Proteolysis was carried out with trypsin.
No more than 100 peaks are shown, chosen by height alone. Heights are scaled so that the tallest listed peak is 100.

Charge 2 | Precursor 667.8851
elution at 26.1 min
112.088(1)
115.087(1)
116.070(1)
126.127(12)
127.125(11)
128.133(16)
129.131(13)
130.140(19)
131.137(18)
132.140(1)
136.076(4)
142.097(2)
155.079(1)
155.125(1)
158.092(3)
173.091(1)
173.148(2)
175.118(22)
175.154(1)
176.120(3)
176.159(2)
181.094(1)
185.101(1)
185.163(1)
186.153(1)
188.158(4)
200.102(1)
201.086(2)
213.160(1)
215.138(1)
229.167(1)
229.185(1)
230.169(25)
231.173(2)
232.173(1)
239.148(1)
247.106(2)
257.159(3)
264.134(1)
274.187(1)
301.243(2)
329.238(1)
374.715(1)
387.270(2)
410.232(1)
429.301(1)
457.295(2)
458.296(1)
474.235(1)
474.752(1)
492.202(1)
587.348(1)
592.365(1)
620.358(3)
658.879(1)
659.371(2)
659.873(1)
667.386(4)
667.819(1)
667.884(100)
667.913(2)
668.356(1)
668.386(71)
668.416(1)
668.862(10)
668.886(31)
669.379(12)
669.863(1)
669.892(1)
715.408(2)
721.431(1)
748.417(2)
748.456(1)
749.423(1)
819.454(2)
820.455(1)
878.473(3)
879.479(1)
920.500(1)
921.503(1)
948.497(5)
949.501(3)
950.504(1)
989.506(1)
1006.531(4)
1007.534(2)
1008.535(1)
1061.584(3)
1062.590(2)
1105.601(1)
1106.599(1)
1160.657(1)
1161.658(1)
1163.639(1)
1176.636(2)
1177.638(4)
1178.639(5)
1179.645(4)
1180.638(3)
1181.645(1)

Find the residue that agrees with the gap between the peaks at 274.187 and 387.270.
Gap 113.083: leucine or isoleucine (L/I), residue mass 113.084.

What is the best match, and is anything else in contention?
[TMT6plex]-VQYQAEIVR (99%)

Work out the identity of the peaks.
precursor++ at 667.884, precursor++ M+1 at 668.386, precursor++ M+2 at 668.886, tag ion at 230.169, y1+ at 175.118, reporter at 130.140, reporter at 131.137, reporter at 128.133, reporter at 129.131, reporter at 126.127, reporter at 127.125, b6+ at 948.497, y8+ at 1006.531, imm. Y at 136.076, y7+ at 878.473, y2-NH3+ at 257.159, b6+ M+1 at 949.501, y1-NH3+ at 158.092, y1+ M+1 at 176.120, b3+ at 620.358, b7+ at 1061.584, b5+ at 819.454, b2+ at 457.295, precursor-NH3++ at 659.371, int. AE at 201.086, b4+ at 748.417, y8+ M+1 at 1007.534, y3+ at 387.270, b7+ M+1 at 1062.590, a1+ at 301.243, tag ion M+1 at 231.173, y6+ at 715.408, b1+ at 329.238, y2+ at 274.187, y7+ M+1 at 879.479, reporter M+1 at 132.140, b6+ M+2 at 950.504, int. IV at 213.160, b8+ at 1160.657, precursor-NH3++ M+1 at 659.873, y8+ M+2 at 1008.535, y5+ at 587.348, b4+ M+1 at 749.423, a6+ at 920.500, a6+ M+1 at 921.503, b8+ M+1 at 1161.658, precursor-H2O++ at 658.879, y8-NH3+ at 989.506, int. IV-CO at 185.163, a2+ at 429.301, int. AE-CO at 173.091, int. QA at 200.102, b2+ M+1 at 458.296, b5+ M+1 at 820.455, imm. R-NH3 at 112.088, a3+ at 592.365

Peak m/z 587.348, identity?
m/z 587.348, ion y5+, the last 5 residues (AEIVR), charge 1+.

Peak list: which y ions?
y1, y2, y3, y5, y6, y7 and y8.

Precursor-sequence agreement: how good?
The calculated m/z is 667.8851, so the error is 0.0 ppm.